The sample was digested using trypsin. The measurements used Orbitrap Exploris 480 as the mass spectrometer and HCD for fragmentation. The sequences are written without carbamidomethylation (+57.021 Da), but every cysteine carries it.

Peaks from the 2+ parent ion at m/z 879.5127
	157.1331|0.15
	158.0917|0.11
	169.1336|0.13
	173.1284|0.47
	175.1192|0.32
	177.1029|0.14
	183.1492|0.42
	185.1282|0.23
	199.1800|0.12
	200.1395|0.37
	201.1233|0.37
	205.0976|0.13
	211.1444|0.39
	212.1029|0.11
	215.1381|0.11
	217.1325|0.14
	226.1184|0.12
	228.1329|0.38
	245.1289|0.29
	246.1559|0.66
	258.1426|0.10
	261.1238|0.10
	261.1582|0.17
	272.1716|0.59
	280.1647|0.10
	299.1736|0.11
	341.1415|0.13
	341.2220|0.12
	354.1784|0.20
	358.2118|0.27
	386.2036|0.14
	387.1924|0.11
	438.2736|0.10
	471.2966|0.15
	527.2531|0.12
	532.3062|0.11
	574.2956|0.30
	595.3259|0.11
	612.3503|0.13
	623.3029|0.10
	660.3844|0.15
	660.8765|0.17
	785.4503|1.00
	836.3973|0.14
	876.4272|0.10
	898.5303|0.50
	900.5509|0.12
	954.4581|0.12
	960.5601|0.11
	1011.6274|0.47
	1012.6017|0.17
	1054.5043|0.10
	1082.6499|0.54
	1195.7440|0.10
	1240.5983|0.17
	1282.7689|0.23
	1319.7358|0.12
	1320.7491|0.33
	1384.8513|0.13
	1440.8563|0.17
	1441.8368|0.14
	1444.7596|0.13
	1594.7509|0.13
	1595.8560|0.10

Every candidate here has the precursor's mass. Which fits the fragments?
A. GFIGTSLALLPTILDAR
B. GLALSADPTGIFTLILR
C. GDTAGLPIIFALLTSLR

Choose A, GFIGTSLALLPTILDAR.

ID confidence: confident, 99%
Ion assignments: 158.0917 y1-NH3 | 175.1192 y1 | 177.1029 a2 | 205.0976 b2 | 246.1559 y2 | 785.4503 y7 | 898.5303 y8 | 1011.6274 y9 | 1082.6499 y10 | 1195.7440 y11 | 1282.7689 y12 | 1440.8563 y14